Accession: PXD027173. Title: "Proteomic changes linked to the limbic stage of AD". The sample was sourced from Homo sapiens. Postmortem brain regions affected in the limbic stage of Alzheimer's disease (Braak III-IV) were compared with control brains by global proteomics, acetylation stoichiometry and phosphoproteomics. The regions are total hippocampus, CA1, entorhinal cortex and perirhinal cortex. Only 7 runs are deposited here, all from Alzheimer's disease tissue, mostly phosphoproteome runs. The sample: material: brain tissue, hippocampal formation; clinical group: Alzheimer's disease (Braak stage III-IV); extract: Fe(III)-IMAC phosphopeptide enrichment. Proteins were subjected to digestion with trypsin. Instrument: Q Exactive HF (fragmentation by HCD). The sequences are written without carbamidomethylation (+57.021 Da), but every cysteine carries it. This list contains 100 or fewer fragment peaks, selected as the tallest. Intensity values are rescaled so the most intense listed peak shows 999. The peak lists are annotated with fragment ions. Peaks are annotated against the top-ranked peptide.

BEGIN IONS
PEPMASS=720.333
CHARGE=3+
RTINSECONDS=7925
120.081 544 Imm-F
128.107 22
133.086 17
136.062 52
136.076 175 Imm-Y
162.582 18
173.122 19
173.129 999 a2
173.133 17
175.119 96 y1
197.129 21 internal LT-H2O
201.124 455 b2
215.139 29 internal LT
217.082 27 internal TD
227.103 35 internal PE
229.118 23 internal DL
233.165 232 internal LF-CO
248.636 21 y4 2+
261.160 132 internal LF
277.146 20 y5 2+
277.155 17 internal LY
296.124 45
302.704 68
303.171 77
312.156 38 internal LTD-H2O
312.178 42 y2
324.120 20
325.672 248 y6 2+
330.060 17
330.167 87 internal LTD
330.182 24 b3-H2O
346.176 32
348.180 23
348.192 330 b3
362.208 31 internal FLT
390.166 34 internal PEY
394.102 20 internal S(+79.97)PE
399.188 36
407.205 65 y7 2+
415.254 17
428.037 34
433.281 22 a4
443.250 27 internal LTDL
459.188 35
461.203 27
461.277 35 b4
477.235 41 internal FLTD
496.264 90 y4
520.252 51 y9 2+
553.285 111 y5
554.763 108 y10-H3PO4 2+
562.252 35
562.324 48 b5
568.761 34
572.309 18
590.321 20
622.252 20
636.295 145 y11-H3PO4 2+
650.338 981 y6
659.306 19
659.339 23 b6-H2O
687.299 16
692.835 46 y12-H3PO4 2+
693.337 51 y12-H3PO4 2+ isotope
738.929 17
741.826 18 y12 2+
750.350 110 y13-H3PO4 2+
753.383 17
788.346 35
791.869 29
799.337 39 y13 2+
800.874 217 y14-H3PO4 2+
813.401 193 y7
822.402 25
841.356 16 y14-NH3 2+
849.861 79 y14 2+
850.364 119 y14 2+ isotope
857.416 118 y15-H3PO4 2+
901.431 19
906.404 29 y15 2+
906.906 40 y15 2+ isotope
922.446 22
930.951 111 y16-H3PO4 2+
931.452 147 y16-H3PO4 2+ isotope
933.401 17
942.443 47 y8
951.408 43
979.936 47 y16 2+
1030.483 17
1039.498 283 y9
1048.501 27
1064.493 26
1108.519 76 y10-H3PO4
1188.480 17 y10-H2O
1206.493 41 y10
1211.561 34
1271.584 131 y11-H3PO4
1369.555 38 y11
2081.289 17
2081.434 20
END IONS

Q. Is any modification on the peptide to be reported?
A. Yes. The peptide carries the following: phosphorylation on S9.

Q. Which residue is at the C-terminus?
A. Arginine [R].

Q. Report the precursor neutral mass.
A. First m/z − 1.00728, then × 3: 2157.977 Da.

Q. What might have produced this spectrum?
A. SLFLTDLYS(+79.97)PEYPGPSHR (99%)

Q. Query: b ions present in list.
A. b2, b3, b4 and b5.